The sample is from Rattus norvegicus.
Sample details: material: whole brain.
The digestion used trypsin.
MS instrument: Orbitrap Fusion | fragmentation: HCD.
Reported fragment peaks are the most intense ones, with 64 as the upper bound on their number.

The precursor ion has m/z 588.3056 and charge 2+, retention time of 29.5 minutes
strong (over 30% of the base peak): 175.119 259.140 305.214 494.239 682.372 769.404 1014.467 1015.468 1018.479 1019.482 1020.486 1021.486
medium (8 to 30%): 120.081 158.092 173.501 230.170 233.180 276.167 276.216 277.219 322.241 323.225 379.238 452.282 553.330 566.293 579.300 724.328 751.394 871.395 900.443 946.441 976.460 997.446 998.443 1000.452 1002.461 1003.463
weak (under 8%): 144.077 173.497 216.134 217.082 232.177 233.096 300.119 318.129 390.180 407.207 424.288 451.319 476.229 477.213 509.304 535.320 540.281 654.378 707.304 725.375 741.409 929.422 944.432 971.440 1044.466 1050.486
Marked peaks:
mz,ion
175.119,y1 +R
276.167,y2 +T
407.207,y3 +M
494.239,y4 +S
724.328,y6 +TE
452.282,b1 +[TMTpro]-F
553.330,b2 +T
682.372,b3 +E
769.404,b4 +S
900.443,b5 +M
158.092,y1-NH3
259.140,y2-NH3
390.180,y3-NH3
476.229,y4-H2O
477.213,y4-NH3
707.304,y6-NH3
535.320,b2-H2O
751.394,b4-H2O
424.288,a1
654.378,a3
741.409,a4
579.300,p-H2O^2
300.119,int(TES-H2O)
318.129,int(TES)
120.081,Imm-F
305.214,intact tag
Best candidate: [TMTpro]-FTESMTR (99%)
PTMs: a TMTpro tag on the N-terminus
Elemental formula: C44[13C]7H83N11[15N]2O16S
Calculated monoisotopic mass: 1174.5977 Da
Mass error: -0.9 ppm
Matched intensity: 38%
Bonds covered: 6 of 6
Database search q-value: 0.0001
Protein match: Asc-type amino acid transporter 1 (Slc7a10, P63116)
Organism: Rattus norvegicus
Precursor neutral mass: 1174.597 Da